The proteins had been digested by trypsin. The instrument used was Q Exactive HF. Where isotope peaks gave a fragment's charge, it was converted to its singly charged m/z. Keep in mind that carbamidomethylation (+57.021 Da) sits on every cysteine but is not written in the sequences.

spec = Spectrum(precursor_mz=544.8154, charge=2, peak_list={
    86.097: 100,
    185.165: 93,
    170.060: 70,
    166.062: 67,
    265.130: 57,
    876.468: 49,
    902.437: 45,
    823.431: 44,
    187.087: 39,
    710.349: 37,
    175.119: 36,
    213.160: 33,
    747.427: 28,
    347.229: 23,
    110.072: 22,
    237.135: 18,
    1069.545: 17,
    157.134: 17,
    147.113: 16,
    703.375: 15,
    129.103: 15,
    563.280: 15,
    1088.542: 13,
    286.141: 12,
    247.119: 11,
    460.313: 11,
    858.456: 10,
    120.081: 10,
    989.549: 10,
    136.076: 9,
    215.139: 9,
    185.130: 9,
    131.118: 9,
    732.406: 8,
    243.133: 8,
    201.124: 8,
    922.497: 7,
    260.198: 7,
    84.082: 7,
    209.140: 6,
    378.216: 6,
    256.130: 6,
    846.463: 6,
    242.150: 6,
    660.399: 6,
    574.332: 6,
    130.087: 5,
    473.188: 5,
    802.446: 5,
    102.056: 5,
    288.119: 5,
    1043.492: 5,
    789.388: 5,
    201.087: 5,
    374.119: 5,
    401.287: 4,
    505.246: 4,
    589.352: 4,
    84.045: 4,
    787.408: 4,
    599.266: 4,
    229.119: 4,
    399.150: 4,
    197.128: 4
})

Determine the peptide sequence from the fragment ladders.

The precursor is at m/z 544.8154, its charge is 2+, and its neutral mass is 1087.616 Da.

y ladder as read from the C-terminus, with water plus a proton (19.018) as the base:
y1 147.113: +128.095 = K
y2 260.198: +113.085 = L/I
y3 347.229: +87.031 = S
y4 460.313: +113.084 = L/I
y5 589.352: +129.039 = E
y6 660.399: +71.047 = A
y7 747.427: +87.028 = S
y8 876.468: +129.041 = E
y9 989.549: +113.081 = L/I
Step from the last y ion to MH+: 99.07 = V

The matching peptide is VLESAEISLK; 1087.612 Da is its calculated mass. The ladders do not distinguish L from I.

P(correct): 0.99
Peaks accounted for: 147.113 [y1 +K] | 260.198 [y2 +L] | 347.229 [y3 +S] | 460.313 [y4 +I] | 589.352 [y5 +E] | 660.399 [y6 +A] | 747.427 [y7 +S] | 876.468 [y8 +E] | 989.549 [y9 +L] | 213.160 [b2 +VL] | 129.103 [y1-18] | 130.087 [y1-17] | 858.456 [y8-18] | 185.165 [a2] | 288.119 [internal ESA] | 84.045 [imm E-18] | 84.082 [imm K-17] | 86.097 [imm L/I] | 102.056 [imm E]